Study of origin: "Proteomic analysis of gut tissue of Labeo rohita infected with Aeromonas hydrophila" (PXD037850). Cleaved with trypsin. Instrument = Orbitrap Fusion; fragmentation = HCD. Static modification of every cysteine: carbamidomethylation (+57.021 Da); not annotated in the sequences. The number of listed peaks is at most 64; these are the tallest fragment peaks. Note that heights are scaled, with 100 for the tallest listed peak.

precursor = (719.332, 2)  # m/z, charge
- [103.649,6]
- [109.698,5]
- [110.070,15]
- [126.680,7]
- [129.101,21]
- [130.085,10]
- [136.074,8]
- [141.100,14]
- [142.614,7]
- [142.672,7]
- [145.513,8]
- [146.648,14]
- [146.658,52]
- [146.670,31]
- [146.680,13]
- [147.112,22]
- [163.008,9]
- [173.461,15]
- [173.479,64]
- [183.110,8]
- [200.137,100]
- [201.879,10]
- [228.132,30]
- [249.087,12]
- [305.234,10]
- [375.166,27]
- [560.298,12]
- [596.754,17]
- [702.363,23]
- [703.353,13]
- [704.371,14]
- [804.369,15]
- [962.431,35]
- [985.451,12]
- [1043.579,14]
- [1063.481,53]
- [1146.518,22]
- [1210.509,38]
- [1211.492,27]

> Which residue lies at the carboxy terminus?
Lysine, symbol K.

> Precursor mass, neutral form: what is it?
In daltons, 1436.649, from (m/z − 1.00728) × 2.

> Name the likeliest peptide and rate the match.
NIM(ox)TGTEDNEAVK
Reliability: confident, 99%

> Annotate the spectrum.
147.112 -> y1, 560.298 -> y5, 804.369 -> y7, 962.431 -> y9, 1063.481 -> y10, 1210.509 -> y11, 228.132 -> b2, 375.166 -> b3, 129.101 -> y1-H2O, 130.085 -> y1-NH3, 1146.518 -> y11-CH4SO, 596.754 -> y11-H2O++, 200.137 -> a2, 249.087 -> M(ox)T internal